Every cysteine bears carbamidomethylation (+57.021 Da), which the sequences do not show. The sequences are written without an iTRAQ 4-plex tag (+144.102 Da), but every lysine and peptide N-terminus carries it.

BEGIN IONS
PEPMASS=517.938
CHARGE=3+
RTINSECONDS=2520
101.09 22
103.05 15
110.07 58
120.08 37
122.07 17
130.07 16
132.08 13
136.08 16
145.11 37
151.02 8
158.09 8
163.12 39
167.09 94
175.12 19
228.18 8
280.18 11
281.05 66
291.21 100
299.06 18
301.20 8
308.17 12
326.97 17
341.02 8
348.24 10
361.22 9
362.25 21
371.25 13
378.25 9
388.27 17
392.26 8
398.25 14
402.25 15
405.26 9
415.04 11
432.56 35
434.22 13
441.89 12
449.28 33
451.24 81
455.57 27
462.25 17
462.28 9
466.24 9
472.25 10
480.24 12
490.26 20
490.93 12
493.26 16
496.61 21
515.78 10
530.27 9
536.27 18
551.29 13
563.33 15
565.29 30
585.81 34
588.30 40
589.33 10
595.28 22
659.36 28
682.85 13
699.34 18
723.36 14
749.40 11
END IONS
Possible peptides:
- LGM[+15.9949]FNIQHCK, probability 99%
Molecular formula: C62[13C]6H110N18[15N]2O17S2
Monoisotopic mass: 1550.7941 Da
Share of listed intensity explained: 35%
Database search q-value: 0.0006
Protein: Alpha-1-antitrypsin (SERPINA1, P01009)
Organism: Homo sapiens
Stretches of unproven order: L1-M3, I6-Q7
Peak annotations:
  291.21 y1
  451.24 y2
  110.07 imm(H)
  588.30 y3
  145.11 whole tag
  120.08 imm(F)
  659.36 b5-CH4SO
  496.61 prec-CH4SO 3+
  699.34 y4-NH3
  462.25 b3
  398.25 b3-CH4SO
  723.36 b5
  434.22 y2-NH3
  472.25 y6 2+

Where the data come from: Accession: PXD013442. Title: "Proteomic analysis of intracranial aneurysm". The sample was taken from Homo sapiens. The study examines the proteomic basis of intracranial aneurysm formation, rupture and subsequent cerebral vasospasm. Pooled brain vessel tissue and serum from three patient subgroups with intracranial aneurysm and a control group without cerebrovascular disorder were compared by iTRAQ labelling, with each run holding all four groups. Sample conditions: material: brain vessel tissue; groups in itraq mix: control and three intracranial aneurysm subgroups (pooled). Digestion of the proteins employed trypsin. Measured on LTQ Orbitrap (HCD).